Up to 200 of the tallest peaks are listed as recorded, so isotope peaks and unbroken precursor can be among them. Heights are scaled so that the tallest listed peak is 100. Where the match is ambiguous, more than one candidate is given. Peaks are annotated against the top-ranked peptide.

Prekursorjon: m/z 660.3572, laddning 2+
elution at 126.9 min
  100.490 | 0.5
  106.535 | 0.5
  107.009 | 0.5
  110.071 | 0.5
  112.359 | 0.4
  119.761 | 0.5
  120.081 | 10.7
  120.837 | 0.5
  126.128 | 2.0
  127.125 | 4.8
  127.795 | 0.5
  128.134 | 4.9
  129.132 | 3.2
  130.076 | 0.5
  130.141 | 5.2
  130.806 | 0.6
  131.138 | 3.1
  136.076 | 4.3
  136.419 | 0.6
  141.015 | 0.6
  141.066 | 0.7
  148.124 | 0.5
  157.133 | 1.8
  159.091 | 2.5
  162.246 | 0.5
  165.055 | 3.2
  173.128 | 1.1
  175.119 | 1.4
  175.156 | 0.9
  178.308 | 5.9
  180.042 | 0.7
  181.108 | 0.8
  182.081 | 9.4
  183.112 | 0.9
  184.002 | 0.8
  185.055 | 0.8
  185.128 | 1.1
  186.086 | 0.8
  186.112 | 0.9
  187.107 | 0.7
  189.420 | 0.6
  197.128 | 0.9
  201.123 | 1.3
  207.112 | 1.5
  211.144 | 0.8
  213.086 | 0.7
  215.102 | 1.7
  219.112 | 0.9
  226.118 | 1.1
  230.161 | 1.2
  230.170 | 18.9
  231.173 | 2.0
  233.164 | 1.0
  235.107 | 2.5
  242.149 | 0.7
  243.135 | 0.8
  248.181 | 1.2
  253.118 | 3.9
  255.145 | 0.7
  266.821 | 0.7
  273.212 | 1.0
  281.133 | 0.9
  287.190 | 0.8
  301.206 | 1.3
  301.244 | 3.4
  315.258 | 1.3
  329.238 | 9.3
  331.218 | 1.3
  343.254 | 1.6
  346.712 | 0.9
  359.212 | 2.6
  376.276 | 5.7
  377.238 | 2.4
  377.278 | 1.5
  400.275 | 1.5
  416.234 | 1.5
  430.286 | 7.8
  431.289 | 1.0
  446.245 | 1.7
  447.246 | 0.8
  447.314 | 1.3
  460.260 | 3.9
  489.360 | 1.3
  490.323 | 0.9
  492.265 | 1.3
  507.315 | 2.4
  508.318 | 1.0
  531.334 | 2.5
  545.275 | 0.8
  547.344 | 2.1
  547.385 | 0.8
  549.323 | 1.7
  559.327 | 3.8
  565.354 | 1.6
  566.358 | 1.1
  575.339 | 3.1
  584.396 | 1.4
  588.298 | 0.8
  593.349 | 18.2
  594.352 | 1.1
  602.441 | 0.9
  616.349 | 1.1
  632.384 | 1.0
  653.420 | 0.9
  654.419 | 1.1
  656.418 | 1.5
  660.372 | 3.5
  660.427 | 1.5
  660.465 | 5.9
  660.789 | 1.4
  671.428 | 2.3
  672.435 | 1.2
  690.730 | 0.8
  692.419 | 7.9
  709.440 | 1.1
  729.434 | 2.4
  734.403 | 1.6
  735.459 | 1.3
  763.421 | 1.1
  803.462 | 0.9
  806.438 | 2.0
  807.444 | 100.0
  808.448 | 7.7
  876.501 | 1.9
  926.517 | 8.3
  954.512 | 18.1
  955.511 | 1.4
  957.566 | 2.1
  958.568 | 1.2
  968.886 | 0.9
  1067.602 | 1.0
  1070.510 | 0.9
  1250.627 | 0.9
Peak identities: 182.08 y1; 253.12 y2; 329.24 b1; 430.29 b2; 593.35 b3; 692.42 b4; 807.44 b5; 954.51 b6; 1067.60 b7; 235.11 y2-H2O; 575.34 b3-H2O; 301.24 a1; 565.35 a3; 926.52 a6; 157.13 internal LA-CO; 185.13 internal LA; 187.11 internal VD-CO; 215.10 internal VD; 120.08 imm F; 136.08 imm Y; 230.17 intact tag; 126.13 tag reporter; 127.13 tag reporter; 128.13 tag reporter; 129.13 tag reporter; 130.14 tag reporter; 131.14 tag reporter; 231.17 intact tag isotope; 431.29 b2 isotope; 566.36 a3 isotope; 594.35 b3 isotope; 808.45 b5 isotope; 955.51 b6 isotope
ID: [TMT6plex]-VTYVDFLAY - confident
Modifications: a TMT 6/10/11-plex tag on the N-terminus; Monoisotopic mass: 1318.7012 Da; Precursor error: -1.0 ppm; Intensity explained: 66%; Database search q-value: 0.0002; Observed mass: 1318.700 Da; Cleavage: one end was not made by the enzyme; Residues whose order the peaks leave open: none

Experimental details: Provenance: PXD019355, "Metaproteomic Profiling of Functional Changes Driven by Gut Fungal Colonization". Sampled organism(s): Mus musculus. Sample details: material: jejunal tissue. The proteins were cleaved with trypsin. Setup: Orbitrap Fusion Lumos, HCD.